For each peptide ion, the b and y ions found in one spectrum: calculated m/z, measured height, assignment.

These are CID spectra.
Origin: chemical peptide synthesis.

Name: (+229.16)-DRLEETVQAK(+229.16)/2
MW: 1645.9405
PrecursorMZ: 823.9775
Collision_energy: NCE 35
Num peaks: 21
345.197 5 b1
376.276 15 y1
447.313 15 y2
501.298 5 b2
575.371 10 y3
600.825 4 b8++
614.382 4 b3
636.343 3 b9++
651.883 100 y9++
674.440 7 y4
743.425 18 b4
775.488 27 y5
872.468 16 b5
904.530 20 y6
973.515 2 b6
1033.573 7 y7
1072.584 8 b7
1146.657 13 y8
1200.642 8 b8
1271.679 9 b9
1302.758 5 y9

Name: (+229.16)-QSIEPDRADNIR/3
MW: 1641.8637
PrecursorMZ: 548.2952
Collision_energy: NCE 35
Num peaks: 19
175.119 5 y1
288.203 2 y2
358.229 6 b1
372.709 45 y6++
402.246 27 y3
445.261 10 b2
478.749 100 y8++
517.273 4 y4
528.288 6 b7++
558.345 10 b3
588.310 9 y5
599.812 1 y10++
621.320 29 b9++
643.328 5 y11++
678.341 17 b10++
687.387 52 b4
734.883 11 b11++
744.411 24 y6
899.467 12 b6

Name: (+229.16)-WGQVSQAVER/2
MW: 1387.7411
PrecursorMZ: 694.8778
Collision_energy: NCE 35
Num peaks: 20
304.162 3 y2
394.717 6 y7++
403.230 4 y3
416.250 54 b1
458.746 3 y8++
473.271 15 b2
474.267 11 y4
487.257 9 y9++
601.330 51 b3
602.326 15 y5
689.358 21 y6
700.398 23 b4
787.430 16 b5
788.426 25 y7
915.489 23 b6
916.485 22 y8
973.506 100 y9
986.526 39 b7
1085.594 31 b8
1214.637 59 b9

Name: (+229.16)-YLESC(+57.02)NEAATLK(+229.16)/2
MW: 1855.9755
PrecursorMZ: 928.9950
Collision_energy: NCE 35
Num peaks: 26
376.276 98 y1
393.234 58 b1
431.266 3 y6++
488.287 3 y7++
489.360 55 y2
506.318 48 b2
568.303 3 y8++
590.407 66 y3
635.360 91 b3
661.445 48 y4
676.340 1 y10++
722.392 39 b4
732.482 91 y5
861.524 27 y6
882.423 28 b5
975.567 28 y7
996.466 31 b6
1125.508 78 b7
1135.598 33 y8
1196.546 46 b8
1222.630 100 y9
1267.583 49 b9
1351.672 58 y10
1368.630 40 b10
1464.757 48 y11
1481.714 36 b11

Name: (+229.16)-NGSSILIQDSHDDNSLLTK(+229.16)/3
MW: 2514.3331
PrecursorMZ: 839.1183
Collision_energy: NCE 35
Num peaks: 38
344.213 3 b1
376.276 57 y1
401.235 5 b2
477.323 78 y2
488.267 10 b3
575.299 17 b4
590.407 87 y3
636.343 35 y9++
679.859 33 y10++
688.383 58 b5
691.367 13 b11++
703.492 48 y4
737.373 10 y11++
748.881 45 b12++
790.524 50 y5
801.467 100 b6
806.394 87 b13++
857.944 10 y13++
863.416 58 b14++
904.567 50 y6
906.932 48 b15++
914.551 83 b7
963.474 35 b16++
971.028 3 y15++
1014.544 5 y16++
1019.593 78 y7
1042.609 33 b8
1058.060 3 y17++
1070.540 25 b18++
1086.571 7 y18++
1134.620 75 y8
1157.636 82 b9
1244.668 33 b10
1271.679 10 y9
1358.711 8 y10
1381.727 2 b11
1473.738 8 y11
1601.797 2 y12

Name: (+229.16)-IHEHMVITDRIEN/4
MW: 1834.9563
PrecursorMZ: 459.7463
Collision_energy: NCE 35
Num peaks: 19
133.061 1 y1
326.179 4 b6+++
363.874 8 b7+++
373.711 1 b4++
374.185 8 y6++
375.187 1 y3
397.557 9 b8+++
430.727 4 y7++
435.899 2 b9+++
439.231 5 b5++
487.933 5 b10+++
488.765 35 b6++
525.627 14 b11+++
531.289 2 y4
545.307 17 b7++
568.642 100 b12+++
646.315 5 y5
731.395 1 b10++
747.363 9 y6

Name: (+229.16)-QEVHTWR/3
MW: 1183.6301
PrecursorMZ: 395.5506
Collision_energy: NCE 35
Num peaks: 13
175.119 6 y1
300.156 25 y4++
349.690 53 y5++
358.229 15 b1
361.198 11 y2
362.203 28 b4++
412.727 8 b5++
414.212 2 y6++
462.246 59 y3
487.271 100 b2
505.766 5 b6++
586.340 38 b3
599.305 19 y4

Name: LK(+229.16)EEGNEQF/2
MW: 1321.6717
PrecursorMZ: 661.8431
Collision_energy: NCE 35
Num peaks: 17
294.145 9 y2
365.221 1 b4++
423.187 2 y3
450.753 4 b6++
471.349 12 b2
515.274 25 b7++
537.230 5 y4
579.304 100 b8++
594.252 4 y5
600.392 16 b3
605.301 3 y8++
723.294 5 y6
729.434 9 b4
786.456 3 b5
852.337 5 y7
900.499 9 b6
1029.541 21 b7

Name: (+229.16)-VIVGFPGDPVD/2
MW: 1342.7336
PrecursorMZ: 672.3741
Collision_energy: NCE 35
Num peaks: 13
329.239 3 b1
330.166 12 y3
442.323 4 b2
541.391 13 b3
598.413 7 b4
599.267 95 y6
745.481 100 b5
746.336 41 y7
803.357 8 y8
899.555 1 b7
902.425 4 y9
1014.582 28 b8
1015.509 17 y10

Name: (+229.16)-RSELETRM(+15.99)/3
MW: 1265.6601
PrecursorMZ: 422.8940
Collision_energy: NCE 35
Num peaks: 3
301.677 100 b3++
358.219 33 b4++
552.245 67 y4

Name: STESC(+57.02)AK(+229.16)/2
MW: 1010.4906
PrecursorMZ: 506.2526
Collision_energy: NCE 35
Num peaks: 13
189.087 5 b2
318.130 9 b3
347.691 9 y4++
376.276 90 y1
405.162 14 b4
412.213 37 y5++
447.313 100 y2
462.737 5 y6++
565.192 23 b5
607.344 49 y3
636.229 21 b6
694.376 66 y4
823.418 11 y5

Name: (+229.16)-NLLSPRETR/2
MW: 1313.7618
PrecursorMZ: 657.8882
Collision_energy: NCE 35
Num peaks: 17
276.167 58 y2
344.213 14 b1
373.201 5 y6++
405.209 5 y3
429.743 5 y7++
455.787 5 b6++
457.297 19 b2
486.285 30 y8++
520.309 19 b7++
561.310 5 y4
570.381 44 b3
745.395 9 y6
858.479 7 y7
910.567 7 b6
971.563 2 y8
1039.610 100 b7
1140.657 12 b8

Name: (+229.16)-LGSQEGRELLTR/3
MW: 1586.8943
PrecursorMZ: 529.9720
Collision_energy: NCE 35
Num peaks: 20
175.119 6 y1
276.167 3 y2
343.254 3 b1
389.251 5 y3
394.243 1 y6++
400.276 4 b2
422.754 100 y7++
479.269 10 b7++
487.308 6 b3
502.335 10 y4
543.791 6 b8++
594.820 1 y10++
600.333 8 b9++
615.366 9 b4
623.331 6 y11++
631.377 10 y5
656.875 14 b10++
707.399 16 b11++
744.409 31 b5
801.430 2 b6

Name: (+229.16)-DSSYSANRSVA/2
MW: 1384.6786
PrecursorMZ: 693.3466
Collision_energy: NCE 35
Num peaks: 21
273.653 3 y5++
276.155 1 y3
345.197 53 b1
432.229 19 b2
434.220 2 y8++
519.261 19 b3
521.252 4 y10++
546.299 10 y5
555.773 100 b8++
599.289 69 b9++
617.337 15 y6
648.823 77 b10++
682.325 27 b4
704.369 17 y7
769.357 37 b5
840.394 37 b6
867.432 19 y8
954.437 47 b7
1041.496 94 y10
1110.538 4 b8
1197.570 2 b9